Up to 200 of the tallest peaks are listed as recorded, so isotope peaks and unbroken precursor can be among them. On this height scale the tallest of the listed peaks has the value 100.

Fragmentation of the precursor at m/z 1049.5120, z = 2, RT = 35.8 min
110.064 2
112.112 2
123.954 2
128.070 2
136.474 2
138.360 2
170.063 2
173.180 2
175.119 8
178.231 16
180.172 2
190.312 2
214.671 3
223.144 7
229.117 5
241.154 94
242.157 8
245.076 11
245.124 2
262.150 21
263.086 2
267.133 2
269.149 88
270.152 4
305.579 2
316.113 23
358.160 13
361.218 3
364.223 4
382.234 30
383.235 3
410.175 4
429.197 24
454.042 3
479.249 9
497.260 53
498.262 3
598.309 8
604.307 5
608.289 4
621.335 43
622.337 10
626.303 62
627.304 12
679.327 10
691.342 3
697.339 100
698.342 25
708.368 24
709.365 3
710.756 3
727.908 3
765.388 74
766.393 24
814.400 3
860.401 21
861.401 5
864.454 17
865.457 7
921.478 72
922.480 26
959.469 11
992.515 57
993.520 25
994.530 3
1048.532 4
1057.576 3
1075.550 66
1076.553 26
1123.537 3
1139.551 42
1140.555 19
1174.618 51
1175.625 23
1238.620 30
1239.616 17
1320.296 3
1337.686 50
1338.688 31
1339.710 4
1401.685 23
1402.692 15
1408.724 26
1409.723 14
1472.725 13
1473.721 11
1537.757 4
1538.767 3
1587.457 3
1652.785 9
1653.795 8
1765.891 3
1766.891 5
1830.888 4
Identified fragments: y1 +R 175.119 | y2 +S 262.150 | y3 +V 361.218 | y5 +PY 621.335 | y6 +S 708.368 | y7 +G 765.388 | y8 +V 864.454 | y9 +G 921.478 | y10 +A 992.515 | y11 +M[Oxidation] 1139.551 | y12 +V 1238.620 | y13 +Y 1401.685 | y14 +A 1472.725 | b2 +[Delta:H(2)C(2)]-EI 269.149 | b3 +L 382.234 | b4 +D 497.260 | b5 +E 626.303 | b6 +A 697.339 | b7 +Y 860.401 | b8 +V 959.469 | y2-NH3 245.124 | y5-NH3 604.307 | y6-NH3 691.342 | y11-CH4SO 1075.550 | y12-CH4SO 1174.618 | y13-CH4SO 1337.686 | y14-CH4SO 1408.724 | y15-CH4SO 1537.757 | y16-CH4SO 1652.785 | b3-H2O 364.223 | b4-H2O 479.249 | b5-H2O 608.289 | b6-H2O 679.327 | a1 128.070 | a2 241.154 | a5 598.309 | internal LD 229.117 | internal DE 245.076 | internal DEA 316.113 | internal LDE 358.160 | internal YVM[Oxidation] 410.175 | internal LDEA 429.197 | a2 M+1 242.157 | b2 M+1 270.152 | b3 M+1 383.235 | b4 M+1 498.262 | y5 M+1 622.337 | b5 M+1 627.304 | b6 M+1 698.342 | y6 M+1 709.365 | y7 M+1 766.393 | b7 M+1 861.401 | y8 M+1 865.457 | y9 M+1 922.480 | y10 M+1 993.520 | y10 M+2 994.530 | y11-CH4SO M+1 1076.553 | y11 M+1 1140.555 | y12-CH4SO M+1 1175.625 | y12 M+1 1239.616 | y13-CH4SO M+1 1338.688 | y13 M+1 1402.692 | y14-CH4SO M+1 1409.723 | y14 M+1 1473.721 | y15-CH4SO M+1 1538.767 | y16-CH4SO M+1 1653.795
Assignment: [Delta:H(2)C(2)]-EILDEAYVM[Oxidation]AGVGSPYVSR, highly likely
Mods: an acetaldehyde adduct on the N-terminus and oxidation on M9; Monoisotopic mass: 2097.0089 Da; Explained intensity: 94%; Bonds covered: 16 of 18; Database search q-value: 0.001; Protein: Receptor tyrosine-protein kinase erbB-2 (ERBB2, P04626); Protein's organism: Homo sapiens

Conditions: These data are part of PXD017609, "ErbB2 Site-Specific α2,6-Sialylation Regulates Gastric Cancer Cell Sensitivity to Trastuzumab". The sample derives from Homo sapiens. The sample: material: ErbB2 immunoprecipitate, gel band. Cleavage enzyme: trypsin. Instrument: Orbitrap Fusion (fragmentation by HCD).